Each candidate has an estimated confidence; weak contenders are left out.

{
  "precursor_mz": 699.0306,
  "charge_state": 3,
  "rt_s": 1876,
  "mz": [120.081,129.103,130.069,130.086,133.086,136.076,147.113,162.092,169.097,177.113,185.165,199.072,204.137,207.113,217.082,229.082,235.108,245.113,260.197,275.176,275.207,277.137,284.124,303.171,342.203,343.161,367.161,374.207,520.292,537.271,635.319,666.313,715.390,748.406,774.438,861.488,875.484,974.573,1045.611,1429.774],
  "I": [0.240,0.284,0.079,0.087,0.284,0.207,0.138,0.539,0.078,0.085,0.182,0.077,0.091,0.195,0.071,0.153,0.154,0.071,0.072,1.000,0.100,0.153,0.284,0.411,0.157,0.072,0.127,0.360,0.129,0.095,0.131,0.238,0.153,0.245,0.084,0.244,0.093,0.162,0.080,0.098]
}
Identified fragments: 147.113 = y1, 275.207 = y2, 520.292 = y4, 635.319 = y5, 748.406 = y6, 861.488 = y7, 974.573 = y8, 1045.611 = y9, 1429.774 = y13, 715.390 = y13^2, 303.171 = b2, 374.207 = b3, 537.271 = b4, 666.313 = b5, 129.103 = y1-H2O, 130.086 = y1-NH3, 275.176 = a2, 169.097 = int PA, 199.072 = int DT-H2O, 207.113 = int YA-CO, 217.082 = int DT, 235.108 = int YA, 284.124 = int PAD, 342.203 = int LLD, 343.161 = int LDN, 136.076 = imm(Y)
Shortlist: {"(+26)-LYAYEPADTALLLDNMKK": 0.90}
Calculated monoisotopic mass: 2094.0707 Da | Error: -0.4 ppm | Intensity explained: 70% | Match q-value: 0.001

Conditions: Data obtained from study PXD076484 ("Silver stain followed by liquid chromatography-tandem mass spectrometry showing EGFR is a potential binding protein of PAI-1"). Source species: Homo sapiens. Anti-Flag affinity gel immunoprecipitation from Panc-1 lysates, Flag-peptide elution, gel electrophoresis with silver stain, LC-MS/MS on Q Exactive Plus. Conditions of this sample: strain: Panc-1; material: pancreatic ductal adenocarcinoma cells; treatment: pull-down with bait Flag-PAI-1; extract: anti-Flag immunoprecipitate. For digestion, trypsin was used. The measurements used Q Exactive Plus as the mass spectrometer and HCD for fragmentation.